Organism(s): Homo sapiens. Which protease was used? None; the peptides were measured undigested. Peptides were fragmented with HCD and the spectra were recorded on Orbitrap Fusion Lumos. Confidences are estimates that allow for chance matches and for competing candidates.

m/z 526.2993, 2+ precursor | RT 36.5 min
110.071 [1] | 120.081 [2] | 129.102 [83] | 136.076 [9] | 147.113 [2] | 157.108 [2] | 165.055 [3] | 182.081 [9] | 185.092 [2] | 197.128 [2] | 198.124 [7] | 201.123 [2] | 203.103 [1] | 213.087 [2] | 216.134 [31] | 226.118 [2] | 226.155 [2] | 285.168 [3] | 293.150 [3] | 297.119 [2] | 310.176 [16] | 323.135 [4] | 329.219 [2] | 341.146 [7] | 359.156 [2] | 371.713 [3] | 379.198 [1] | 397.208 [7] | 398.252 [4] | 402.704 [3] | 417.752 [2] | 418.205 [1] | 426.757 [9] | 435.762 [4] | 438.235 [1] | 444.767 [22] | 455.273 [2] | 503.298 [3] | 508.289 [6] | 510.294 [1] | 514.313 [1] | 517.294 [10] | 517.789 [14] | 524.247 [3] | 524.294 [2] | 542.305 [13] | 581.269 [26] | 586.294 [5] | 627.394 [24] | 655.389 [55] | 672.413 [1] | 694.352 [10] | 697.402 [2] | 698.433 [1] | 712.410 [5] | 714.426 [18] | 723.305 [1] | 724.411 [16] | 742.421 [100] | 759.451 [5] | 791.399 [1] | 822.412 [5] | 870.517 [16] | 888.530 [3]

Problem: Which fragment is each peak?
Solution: 182.081 (y1+); 310.176 (y2+); 397.208 (y3+); 510.294 (y4+); 285.168 (b2+); 398.252 (b3+); 455.273 (b4+); 542.305 (b5+); 655.389 (b6+); 742.421 (b7+); 371.713 (b7++); 870.517 (b8+); 435.762 (b8++); 293.150 (y2-NH3+); 379.198 (y3-H2O+); 524.294 (b5-H2O+); 724.411 (b7-H2O+); 426.757 (b8-H2O++); 514.313 (a5+); 627.394 (a6+); 714.426 (a7+); 517.294 (prec-H2O++); 517.789 (prec-NH3++); 198.124 (int(SK-H2O)); 201.123 (int(SL)); 216.134 (int(SK)); 329.219 (int(LSK)); 136.076 (immonium Y)

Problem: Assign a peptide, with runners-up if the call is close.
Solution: RQLGSLSKY (0.99)
Probably mixed in: ETQIGGERY (2+), giving 359.156 (b3+); 524.247 (y4+); 581.269 (y5+); 694.352 (y6+); 822.412 (y7+)